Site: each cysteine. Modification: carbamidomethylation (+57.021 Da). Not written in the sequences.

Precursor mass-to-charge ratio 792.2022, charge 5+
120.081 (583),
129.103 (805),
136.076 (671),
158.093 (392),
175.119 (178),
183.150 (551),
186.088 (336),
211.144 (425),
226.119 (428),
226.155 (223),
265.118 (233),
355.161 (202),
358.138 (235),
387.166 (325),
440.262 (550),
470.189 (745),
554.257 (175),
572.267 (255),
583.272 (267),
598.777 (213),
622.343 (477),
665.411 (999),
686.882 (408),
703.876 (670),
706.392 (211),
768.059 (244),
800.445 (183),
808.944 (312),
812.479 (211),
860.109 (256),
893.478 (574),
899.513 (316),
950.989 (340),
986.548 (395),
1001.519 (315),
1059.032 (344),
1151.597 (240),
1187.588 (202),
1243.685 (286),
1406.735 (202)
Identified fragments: y1 +R 175.119; y4 +PAP 440.262; y6 +PK 665.411; y7 +F 812.479; y8 +S 899.513; y9 +S 986.548; y12 +GSL 1243.685; y12²⁺ 622.343; y13 +Y 1406.735; y13²⁺ 703.876; y15²⁺ +PL 808.944; b2 +NA 186.088; b4 +GD 358.138; b6 +TL 572.267; b6-H2O 554.257; a2 158.093; int(LP-CO) 183.150; int(LP) 211.144; int(PQ) 226.119; int(KP) 226.155; int(PQE) 355.161; int(PQED) 470.189; int(PQEDL) 583.272; F immonium 120.081; Y immonium 136.076
Interpretation: NAGDTLPQEDLPLTKPEMFENPLYGSLSSFPKPAPR
Reliability: good
Mods: none
Formula: C178H274N44O56S
Calculated mass: 3955.9666 Da
Error: +2.0 ppm
Matched intensity: 67%
Bond coverage: 12 of 35
Precursor neutral mass: 3955.975 Da
Order not shown by the fragments: N1-A2, G3-D4, T5-L6, P7-N21, P22-L23, G25-L27, P31-K32, P33-P35

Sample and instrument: Sample species: Homo sapiens. Experimental condition: material: peripheral blood mononuclear cells; treatment: inflammatory stimulation plus dexamethasone; extract: nuclear proteins; method: Q Exactive LC-MS/MS. Digestion was done with trypsin. Precursors were fragmented using HCD.